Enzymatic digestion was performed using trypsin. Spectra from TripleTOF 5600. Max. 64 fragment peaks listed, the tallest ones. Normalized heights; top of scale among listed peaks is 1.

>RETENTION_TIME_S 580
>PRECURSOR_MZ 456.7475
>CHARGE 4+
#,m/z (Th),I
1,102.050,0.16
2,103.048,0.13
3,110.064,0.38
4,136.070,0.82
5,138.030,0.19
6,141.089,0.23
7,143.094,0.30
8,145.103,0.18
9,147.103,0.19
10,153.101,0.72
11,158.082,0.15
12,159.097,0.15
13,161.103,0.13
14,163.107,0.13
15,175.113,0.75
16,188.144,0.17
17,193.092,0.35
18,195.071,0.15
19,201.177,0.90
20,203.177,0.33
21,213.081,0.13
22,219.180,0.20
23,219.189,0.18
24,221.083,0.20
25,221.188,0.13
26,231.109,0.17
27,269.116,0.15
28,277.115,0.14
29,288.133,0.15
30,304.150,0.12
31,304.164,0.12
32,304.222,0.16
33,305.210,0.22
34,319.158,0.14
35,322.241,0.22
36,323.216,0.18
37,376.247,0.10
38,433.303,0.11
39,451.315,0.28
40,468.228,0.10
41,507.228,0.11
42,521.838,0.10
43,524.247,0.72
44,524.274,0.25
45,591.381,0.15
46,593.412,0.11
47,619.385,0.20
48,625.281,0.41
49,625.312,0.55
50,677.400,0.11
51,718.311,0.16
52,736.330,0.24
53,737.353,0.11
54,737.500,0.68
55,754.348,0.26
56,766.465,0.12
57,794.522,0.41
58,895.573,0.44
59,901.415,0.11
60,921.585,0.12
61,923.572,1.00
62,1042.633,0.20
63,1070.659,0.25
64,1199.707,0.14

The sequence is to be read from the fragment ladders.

Precursor m/z 456.7475, charge 4+, neutral mass 1822.961 Da.

y ions in order from the C-terminus, measured from water plus a proton (19.018):
y2 304.164: +285.146 = a gap (could be E + R, or V + W, in either order)
y4 524.247: +220.083 = a gap (could be G + Y, in either order)
y5 625.312: +101.065 = T
y6 754.348: +129.036 = E
y7 901.415: +147.067 = F
From the final y ion to the full peptide (MH+): 922.55 = a gap (residues unknown)

Take a proton (1.007) as the start and read the b series from the N-terminus:
b1 737.500: +736.493 = K(+304.21) with the terminal +304.21
b2 794.522: +57.022 = G
b3 923.572: +129.050 = E
b4 1070.659: +147.087 = F
b5 1199.707: +129.048 = E

Together the steps give (itraq8)-K(itraq8)GEFET<220.083><285.146>, with each open stretch written as its mass.

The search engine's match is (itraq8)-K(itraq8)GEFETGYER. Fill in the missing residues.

GY weighs 220.085, for the gap of 220.083.
ER weighs 285.144, for the gap of 285.146.
The whole peptide comes to 1822.967 Da, against 1822.961 measured.

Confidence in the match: 99%
Assigned peaks: 923.57 is b3, 524.25 is y4, 737.50 is b1, 625.31 is y5, 895.57 is a3, 794.52 is b2, 754.35 is y6, 1070.66 is b4, 736.33 is y6-18, 1199.71 is b5, 304.15 is y5-18(2+), 304.16 is y2, 507.23 is y4-17, 901.42 is y7